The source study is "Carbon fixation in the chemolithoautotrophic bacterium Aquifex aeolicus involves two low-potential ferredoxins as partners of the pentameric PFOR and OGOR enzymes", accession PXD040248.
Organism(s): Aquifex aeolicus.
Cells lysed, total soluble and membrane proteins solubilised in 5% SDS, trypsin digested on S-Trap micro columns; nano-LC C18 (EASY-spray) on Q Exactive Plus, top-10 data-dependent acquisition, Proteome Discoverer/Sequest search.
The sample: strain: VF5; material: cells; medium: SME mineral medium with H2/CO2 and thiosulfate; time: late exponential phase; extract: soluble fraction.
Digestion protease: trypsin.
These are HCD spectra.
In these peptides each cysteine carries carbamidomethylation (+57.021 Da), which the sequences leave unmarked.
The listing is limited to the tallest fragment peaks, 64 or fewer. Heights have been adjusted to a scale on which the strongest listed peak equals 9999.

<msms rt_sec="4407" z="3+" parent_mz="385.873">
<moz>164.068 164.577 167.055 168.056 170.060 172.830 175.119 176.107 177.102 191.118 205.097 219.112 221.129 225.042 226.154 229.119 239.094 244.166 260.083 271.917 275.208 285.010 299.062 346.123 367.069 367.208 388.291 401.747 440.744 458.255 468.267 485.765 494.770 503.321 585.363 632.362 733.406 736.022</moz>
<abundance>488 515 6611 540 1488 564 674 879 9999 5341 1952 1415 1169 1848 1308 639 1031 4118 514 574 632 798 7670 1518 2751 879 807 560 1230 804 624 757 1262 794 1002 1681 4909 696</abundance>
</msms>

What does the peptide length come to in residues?
10 residues in total.

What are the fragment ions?
| m/z | ion |
|---|---|
| 275.208 | y2 +KK |
| 388.291 | y3 +L |
| 503.321 | y4 +D |
| 632.362 | y5 +E |
| 733.406 | y6 +T |
| 367.208 | y6^2+ |
| 440.744 | y7^2+ +F |
| 205.097 | b2 +GF |
| 177.102 | a2 |
| 346.123 | internal TED |

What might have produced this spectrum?
GFAFTEDLKK
Chance of being right: 0.99

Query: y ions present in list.
y2, y3, y4, y5, y6 and y7.

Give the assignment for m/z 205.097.
m/z 205.097 is identified as b2, representing the first 2 residues (GF), charge 1+.